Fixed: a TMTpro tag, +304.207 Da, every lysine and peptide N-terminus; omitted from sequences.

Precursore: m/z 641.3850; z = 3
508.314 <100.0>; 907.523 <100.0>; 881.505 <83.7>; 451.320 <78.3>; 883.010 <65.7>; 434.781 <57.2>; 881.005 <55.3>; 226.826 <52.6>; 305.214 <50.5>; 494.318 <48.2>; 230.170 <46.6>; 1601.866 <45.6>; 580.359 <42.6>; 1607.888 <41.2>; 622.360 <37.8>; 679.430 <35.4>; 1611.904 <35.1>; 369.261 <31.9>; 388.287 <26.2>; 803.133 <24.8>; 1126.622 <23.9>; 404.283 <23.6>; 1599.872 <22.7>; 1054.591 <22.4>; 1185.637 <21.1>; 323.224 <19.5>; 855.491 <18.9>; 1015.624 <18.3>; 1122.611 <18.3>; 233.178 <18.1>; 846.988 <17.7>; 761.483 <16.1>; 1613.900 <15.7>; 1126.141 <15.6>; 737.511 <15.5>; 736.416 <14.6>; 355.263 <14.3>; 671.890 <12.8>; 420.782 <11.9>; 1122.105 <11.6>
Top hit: KMFPMVEK
Assignment confidence: 99%
Modified residues: only the fixed ones; Theoretical neutral mass: 1921.1351 Da; Precursor mass error: -1.0 ppm; Explained intensity: 45%; Taxon: Bdellovibrio bacteriovorus; Observed mass: 1921.133 Da; Stretches of unproven order: P4-M5
Interpreted peaks:
* 305.214 = whole tag
* 369.261 = b1 2+
* 434.781 = b2 2+
* 451.320 = y1
* 508.314 = b3 2+
* 580.359 = y2
* 622.360 = b5 2+
* 671.890 = b6 2+
* 679.430 = y3
* 736.416 = b7 2+
* 737.511 = b1
* 907.523 = y5
* 1015.624 = b3
* 1054.591 = y6
* 1185.637 = y7

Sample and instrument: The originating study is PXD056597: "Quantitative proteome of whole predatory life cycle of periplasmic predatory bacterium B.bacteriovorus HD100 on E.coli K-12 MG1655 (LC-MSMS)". The sample comes from Bdellovibrio bacteriovorus HD100. Proteins were digested with trypsin. Instrument of acquisition: Orbitrap Fusion Lumos.